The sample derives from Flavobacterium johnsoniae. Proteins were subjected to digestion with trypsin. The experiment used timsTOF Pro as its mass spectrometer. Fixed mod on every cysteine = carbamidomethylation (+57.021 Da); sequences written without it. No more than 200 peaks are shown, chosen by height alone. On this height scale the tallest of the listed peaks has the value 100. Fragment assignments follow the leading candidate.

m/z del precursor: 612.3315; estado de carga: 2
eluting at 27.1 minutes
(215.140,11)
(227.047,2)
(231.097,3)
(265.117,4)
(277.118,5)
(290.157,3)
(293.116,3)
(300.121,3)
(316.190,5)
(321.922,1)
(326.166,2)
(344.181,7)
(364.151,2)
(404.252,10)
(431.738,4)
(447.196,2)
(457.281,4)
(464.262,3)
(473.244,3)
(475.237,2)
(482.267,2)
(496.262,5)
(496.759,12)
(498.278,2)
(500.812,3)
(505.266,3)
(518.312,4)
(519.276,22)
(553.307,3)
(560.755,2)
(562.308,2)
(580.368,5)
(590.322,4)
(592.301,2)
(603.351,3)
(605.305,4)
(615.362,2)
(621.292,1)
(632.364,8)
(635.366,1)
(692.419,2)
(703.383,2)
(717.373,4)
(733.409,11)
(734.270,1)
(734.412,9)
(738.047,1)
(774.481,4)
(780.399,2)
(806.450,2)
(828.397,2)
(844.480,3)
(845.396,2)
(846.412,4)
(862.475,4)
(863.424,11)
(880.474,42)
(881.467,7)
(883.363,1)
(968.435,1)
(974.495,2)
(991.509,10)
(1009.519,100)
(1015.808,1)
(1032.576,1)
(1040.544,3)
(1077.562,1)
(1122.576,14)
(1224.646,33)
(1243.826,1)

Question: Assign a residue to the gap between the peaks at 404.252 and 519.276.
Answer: The gap comes to 115.024. The residue that fits is aspartate (D), residue mass 115.027.

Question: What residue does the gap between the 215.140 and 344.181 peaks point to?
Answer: Observed 129.041, residue mass 129.043, matched to glutamate (E).

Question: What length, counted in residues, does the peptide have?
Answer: It contains 10 residues.

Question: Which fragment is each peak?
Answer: b2 (215.140); int. EF (277.118); a3 (316.190); b3-H2O (326.166); b3 (344.181); y3 (404.252); y7-H2O++ (431.738); b4-H2O (473.244); y8-H2O++ (496.262); y8-NH3++ (496.759); y8++ (505.266); y4 (519.276); b5 (592.301); y5 (632.364); y6 (733.409); y6 M+1 (734.412); y7-H2O (862.475); y7 (880.474); y8-H2O (991.509); y8 (1009.519); b9 (1077.562)

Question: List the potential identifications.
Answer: TIEFTIDKEK (99%)

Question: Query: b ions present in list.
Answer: b2, b3, b5 and b9.